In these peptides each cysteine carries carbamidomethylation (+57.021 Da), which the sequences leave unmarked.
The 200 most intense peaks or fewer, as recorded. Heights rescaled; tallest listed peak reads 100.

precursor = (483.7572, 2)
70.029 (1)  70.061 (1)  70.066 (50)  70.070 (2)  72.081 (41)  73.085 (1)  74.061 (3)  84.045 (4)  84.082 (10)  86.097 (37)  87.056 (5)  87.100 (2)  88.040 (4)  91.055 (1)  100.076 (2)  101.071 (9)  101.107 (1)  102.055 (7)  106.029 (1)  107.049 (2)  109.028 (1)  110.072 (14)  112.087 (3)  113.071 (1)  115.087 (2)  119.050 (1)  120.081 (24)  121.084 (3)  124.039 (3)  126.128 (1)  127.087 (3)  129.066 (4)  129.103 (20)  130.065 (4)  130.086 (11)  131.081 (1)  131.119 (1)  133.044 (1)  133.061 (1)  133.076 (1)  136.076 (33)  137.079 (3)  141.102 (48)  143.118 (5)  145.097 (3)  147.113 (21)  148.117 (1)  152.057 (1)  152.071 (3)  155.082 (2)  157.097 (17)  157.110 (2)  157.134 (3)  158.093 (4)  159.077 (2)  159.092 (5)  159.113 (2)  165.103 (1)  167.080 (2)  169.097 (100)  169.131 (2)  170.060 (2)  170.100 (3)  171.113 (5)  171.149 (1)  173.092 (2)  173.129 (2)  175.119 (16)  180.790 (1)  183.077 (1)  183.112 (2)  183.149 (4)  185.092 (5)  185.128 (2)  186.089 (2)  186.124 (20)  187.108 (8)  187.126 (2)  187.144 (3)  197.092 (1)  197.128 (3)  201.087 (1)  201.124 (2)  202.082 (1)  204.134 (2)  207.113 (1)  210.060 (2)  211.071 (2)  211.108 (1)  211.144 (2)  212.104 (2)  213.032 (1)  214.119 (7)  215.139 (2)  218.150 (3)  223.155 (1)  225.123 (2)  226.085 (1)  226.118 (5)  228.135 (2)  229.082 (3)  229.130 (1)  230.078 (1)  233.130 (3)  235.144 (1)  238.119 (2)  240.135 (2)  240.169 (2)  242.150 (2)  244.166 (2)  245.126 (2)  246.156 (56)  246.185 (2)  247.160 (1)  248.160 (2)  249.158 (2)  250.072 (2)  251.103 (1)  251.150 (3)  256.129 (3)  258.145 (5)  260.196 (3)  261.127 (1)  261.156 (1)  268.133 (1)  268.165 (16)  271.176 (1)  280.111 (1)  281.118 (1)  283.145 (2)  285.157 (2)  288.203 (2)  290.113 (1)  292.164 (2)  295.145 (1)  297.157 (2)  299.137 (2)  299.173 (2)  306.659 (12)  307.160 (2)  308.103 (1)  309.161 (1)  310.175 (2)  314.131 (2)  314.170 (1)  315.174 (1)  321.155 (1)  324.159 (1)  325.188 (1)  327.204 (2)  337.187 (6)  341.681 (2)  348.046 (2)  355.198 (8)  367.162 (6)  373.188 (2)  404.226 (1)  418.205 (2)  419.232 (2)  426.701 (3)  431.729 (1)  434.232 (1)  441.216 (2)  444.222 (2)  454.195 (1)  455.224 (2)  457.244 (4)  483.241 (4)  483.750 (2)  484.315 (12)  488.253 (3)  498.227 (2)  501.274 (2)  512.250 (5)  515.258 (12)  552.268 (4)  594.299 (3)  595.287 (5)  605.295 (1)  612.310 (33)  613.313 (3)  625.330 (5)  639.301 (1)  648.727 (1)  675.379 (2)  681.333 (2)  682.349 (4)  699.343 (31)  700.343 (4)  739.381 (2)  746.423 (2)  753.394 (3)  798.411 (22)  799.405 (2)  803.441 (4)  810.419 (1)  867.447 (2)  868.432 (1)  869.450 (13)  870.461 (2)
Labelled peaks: immonium P at 70.07, immonium V at 72.08, immonium V M+1 at 73.09, immonium D at 88.04, immonium R-NH3 at 112.09, int(PG-CO) at 127.09, a(2) at 141.10, int(AV-CO) at 143.12, int(PG) at 155.08, int(SP-CO) at 157.10, y(1)-H2O at 157.11, y(1)-NH3 at 158.09, int(VS-CO) at 159.11, int(SP-H2O) at 167.08, b(2) at 169.10, b(2) M+1 at 170.10, int(AV) at 171.11, y(1) at 175.12, int(SP) at 185.09, int(VS) at 187.11, y(2)-NH3 at 229.13, int(AVS-H2O) at 240.14, a(3) at 240.17, y(2) at 246.16, y(2) M+1 at 247.16, int(AVS) at 258.15, b(3) at 268.17, y(6)++ at 306.66, y(6)++ M+1 at 307.16, a(4) at 327.20, b(4)-H2O at 337.19, b(4) at 355.20, int(PPGD) at 367.16, y(4) at 418.21, prec++ at 483.75, y(5)-NH3 at 498.23, y(5) at 515.26, y(6)-H2O at 594.30, y(6)-NH3 at 595.29, y(6) at 612.31, y(6) M+1 at 613.31, y(7)-H2O at 681.33, y(7) at 699.34, y(7) M+1 at 700.34, y(8) at 798.41, y(9) at 869.45, y(9) M+1 at 870.46
Best hit: PAVSPPGDAR (very strong, 99%)
Mods: none | Monoisotopic mass: 965.4930 Da | Precursor error: +7.0 ppm | Bond coverage: 8 of 9 | Protein match: NADH-ubiquinone oxidoreductase 75 kDa subunit, mitochondrial (nuo-5, Q9N4Y8) | Protein positions: 608-617 | Organism: Caenorhabditis elegans | Stretches of unproven order: G7-D8

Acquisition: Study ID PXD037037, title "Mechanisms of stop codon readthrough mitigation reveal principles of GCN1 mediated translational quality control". Species listed for the study: Caenorhabditis elegans and Homo sapiens. The peptides result from digestion with trypsin. Acquired on Q Exactive HF with HCD.